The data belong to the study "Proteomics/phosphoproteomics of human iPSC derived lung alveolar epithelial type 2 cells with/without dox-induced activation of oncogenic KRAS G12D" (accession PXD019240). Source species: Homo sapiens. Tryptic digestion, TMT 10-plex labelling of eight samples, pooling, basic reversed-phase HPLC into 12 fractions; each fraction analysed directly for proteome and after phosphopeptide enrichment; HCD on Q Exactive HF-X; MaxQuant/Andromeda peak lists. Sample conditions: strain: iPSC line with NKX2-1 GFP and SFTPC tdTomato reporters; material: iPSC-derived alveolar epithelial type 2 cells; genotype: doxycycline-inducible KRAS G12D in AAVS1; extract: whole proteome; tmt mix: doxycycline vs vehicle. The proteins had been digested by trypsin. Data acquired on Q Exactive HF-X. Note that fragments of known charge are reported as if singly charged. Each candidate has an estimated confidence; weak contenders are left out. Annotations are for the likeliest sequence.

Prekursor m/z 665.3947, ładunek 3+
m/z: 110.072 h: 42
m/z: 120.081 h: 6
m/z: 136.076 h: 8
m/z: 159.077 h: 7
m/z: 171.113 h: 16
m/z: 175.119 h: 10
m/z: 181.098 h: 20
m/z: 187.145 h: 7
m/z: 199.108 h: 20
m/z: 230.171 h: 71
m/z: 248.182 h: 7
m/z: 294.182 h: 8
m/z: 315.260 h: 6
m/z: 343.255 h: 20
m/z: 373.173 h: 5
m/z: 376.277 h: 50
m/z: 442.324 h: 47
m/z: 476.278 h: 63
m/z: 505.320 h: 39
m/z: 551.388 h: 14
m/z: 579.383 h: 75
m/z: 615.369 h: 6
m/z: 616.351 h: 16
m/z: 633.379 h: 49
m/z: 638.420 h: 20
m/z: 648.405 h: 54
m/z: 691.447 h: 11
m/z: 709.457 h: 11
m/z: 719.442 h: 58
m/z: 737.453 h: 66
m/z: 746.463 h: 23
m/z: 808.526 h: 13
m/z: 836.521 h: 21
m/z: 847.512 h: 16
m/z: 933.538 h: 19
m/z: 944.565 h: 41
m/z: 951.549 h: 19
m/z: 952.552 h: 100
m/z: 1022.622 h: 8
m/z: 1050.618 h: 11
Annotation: 376.28 [y1]; 505.32 [y2]; 633.38 [y3]; 746.46 [y4]; 847.51 [y5]; 944.57 [y6]; 343.26 [b1]; 442.32 [b2]; 579.38 [b3]; 737.45 [b5]; 836.52 [b6]; 951.55 [b7]; 476.28 [b7²⁺]; 1050.62 [b8]; 615.37 [y3-H2O]; 616.35 [y3-NH3]; 648.41 [b4-H2O]; 719.44 [b5-H2O]; 933.54 [b7-H2O]; 315.26 [a1]; 551.39 [a3]; 709.46 [a5]; 808.53 [a6]; 1022.62 [a8]; 159.08 [int(SA)]; 171.11 [int(AV)]; 181.10 [int(PT-H2O)]; 199.11 [int(PT)]; 373.17 [int(SAVD)]; 110.07 [immonium H]; 230.17 [intact tag]
Possible peptides:
1) (+229.16)-LVHSAVDVPTIQEK(+229.16): 99%
Formula: C84[13C]8H154N20[15N]2O26
Theoretical neutral mass: 1993.1614 Da
Error: +0.5 ppm
Share of listed intensity explained: 84%
Order not fixed by the main ion series: S4-A5